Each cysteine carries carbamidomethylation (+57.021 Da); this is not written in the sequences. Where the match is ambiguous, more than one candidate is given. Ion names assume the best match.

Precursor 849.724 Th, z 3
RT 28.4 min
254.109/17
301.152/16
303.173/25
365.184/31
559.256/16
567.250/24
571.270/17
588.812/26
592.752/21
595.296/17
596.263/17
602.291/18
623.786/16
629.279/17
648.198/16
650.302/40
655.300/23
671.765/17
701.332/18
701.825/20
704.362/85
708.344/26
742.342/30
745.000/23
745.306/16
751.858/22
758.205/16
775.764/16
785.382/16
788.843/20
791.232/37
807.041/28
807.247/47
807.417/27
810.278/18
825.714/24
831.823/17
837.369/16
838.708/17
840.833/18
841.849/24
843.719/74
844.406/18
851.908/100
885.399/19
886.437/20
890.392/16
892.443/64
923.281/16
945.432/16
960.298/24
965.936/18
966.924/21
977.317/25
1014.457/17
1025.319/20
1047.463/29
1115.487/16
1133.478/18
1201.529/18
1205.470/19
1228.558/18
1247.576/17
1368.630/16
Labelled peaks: 843.719: parent-H2O^3, 742.342: b13-H2O^2, 567.250: y10^2, 592.752: b10-H2O^2, 886.437: y8, 1133.478: y10, 1228.558: y11-H2O, 602.291: b5-NH3, 1014.457: y18^2, 1115.487: y10-H2O, 945.432: b16^2, 623.786: y11^2, 301.152: b5-H2O^2
Peptide matches:
  EKDFVCHQGTVLSCDISHDATK (prob. 60%)
Precursor neutral mass: 2546.150 Da

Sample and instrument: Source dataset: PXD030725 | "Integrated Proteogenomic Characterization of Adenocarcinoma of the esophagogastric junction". The sample was taken from Homo sapiens. The digesting enzyme was trypsin. Tandem mass spectra were obtained on autoflex.